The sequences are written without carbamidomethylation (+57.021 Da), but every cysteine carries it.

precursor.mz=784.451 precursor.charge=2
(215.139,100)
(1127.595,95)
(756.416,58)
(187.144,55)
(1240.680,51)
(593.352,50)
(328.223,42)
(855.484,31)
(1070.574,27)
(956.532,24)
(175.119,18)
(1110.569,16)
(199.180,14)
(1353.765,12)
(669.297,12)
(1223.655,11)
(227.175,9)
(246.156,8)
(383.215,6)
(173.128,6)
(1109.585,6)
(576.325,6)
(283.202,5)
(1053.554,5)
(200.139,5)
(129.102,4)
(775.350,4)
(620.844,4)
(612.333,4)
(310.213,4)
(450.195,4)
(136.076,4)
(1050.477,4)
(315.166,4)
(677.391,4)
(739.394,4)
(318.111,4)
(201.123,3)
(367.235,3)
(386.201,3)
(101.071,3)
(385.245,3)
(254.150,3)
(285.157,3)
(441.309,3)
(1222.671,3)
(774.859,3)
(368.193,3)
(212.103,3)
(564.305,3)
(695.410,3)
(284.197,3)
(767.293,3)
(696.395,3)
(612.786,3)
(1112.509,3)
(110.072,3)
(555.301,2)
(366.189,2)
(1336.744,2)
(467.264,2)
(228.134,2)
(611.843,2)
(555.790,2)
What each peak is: 110.07: imm(H), 136.08: imm(Y), 173.13: internal-TV-28, 175.12: y_1, 187.14: a_2, 199.18: internal-LI-28, 201.12: internal-TV, 215.14: b_2, 227.18: internal-LI, 246.16: y_2, 284.20: internal-ILG, 285.16: internal-LGN, 310.21: b_3-18, 315.17: internal-NTV, 328.22: b_3, 366.19: y_3-17, 383.22: y_3, 386.20: internal-LGNT, 441.31: b_4, 555.30: y_10-18^2, 555.79: y_10-17^2, 564.31: y_10^2, 576.33: y_5-17, 593.35: y_5, 611.84: y_11-18^2, 612.33: y_11-17^2, 620.84: y_11^2, 677.39: y_12^2, 695.41: b_7-18, 696.40: b_7-17, 739.39: y_6-17, 756.42: y_6, 855.48: y_7, 956.53: y_8, 1053.55: y_9-17, 1070.57: y_9, 1109.59: y_10-18, 1110.57: y_10-17, 1127.60: y_10, 1222.67: y_11-18, 1223.66: y_11-17, 1240.68: y_11, 1336.74: y_12-17, 1353.77: y_12
Candidate peptides: {"TLILGNTVYPLHAR": "99%"}
Chemical formula: C72H118N20O19; Monoisotopic mass: 1566.8882 Da; Source protein: DNA replication licensing factor MCM3 (MCM3, P24279)

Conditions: Sample: Saccharomyces cerevisiae. The study asks which proteins partner with the F-box protein Dia2 of the SCF-Dia2 ubiquitin ligase in budding yeast, and which partners depend on the Dia2 TPR domain. Protein A-tagged Dia2 or Dia2∆TPR was immunoprecipitated from S-phase cell extracts. Controls were TAP tag alone and TAP-tagged Sld5 of the CMG helicase. The sample: strain: W303 background; material: cell extract immunoprecipitate; time: mid S-phase; extract: IgG immunoprecipitation, gel lane cut into 40 slices. Cleavage enzyme: trypsin. Mass spectrometer used: Orbitrap Exploris 480.